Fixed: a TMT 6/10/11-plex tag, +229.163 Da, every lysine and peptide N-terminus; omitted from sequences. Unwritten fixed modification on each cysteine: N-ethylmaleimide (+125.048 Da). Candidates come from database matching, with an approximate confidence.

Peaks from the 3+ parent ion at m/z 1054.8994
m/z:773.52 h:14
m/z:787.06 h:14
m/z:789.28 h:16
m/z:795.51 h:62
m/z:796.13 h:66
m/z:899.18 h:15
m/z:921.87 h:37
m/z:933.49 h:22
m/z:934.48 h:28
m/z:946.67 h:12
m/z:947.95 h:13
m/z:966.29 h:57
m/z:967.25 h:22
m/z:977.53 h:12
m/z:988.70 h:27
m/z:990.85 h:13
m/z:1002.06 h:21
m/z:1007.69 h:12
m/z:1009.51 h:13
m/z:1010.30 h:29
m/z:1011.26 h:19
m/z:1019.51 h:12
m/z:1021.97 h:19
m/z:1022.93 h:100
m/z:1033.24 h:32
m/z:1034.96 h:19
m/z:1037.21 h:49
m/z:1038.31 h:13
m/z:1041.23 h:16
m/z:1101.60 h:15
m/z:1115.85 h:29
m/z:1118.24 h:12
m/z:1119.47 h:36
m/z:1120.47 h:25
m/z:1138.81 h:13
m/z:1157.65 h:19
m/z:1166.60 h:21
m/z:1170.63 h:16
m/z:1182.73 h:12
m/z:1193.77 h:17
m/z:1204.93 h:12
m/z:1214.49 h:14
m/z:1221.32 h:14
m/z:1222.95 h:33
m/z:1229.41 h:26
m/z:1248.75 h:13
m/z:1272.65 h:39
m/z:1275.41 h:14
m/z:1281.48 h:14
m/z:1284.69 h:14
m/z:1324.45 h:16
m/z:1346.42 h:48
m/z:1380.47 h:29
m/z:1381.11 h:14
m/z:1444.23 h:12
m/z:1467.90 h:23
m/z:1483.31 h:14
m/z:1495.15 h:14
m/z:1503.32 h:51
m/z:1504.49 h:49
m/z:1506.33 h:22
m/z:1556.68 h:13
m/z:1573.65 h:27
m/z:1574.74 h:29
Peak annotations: {"795.51": "y11(2+)", "933.49": "y8", "934.48": "b5", "966.29": "b12(2+) or y14(2+)", "1022.93": "b13(2+)", "1119.47": "y9", "1120.47": "y9 13C", "1222.95": "b16(2+)", "1229.41": "y18(2+)", "1272.65": "b17(2+)", "1346.42": "y20(2+)", "1380.47": "b19(2+)", "1444.23": "b20(2+)", "1573.65": "b11", "1574.74": "b11 13C"}
First choice: NQSFCPTVNLDKLWTLVSEQTR
Probability correct: 0.99
Molecular formula: C135[13C]8H226N34[15N]2O42S
Mass error: +5.6 ppm
Matched intensity: 37%
Bond coverage: 10 of 21
Species: Mus musculus

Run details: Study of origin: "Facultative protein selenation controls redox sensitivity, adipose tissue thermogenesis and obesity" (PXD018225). The sample analysed here came from Mus musculus. Protease: trypsin. Instrument: LTQ Orbitrap Velos (fragmentation by CID). Expect fragment mass errors of up to 0.5 m/z.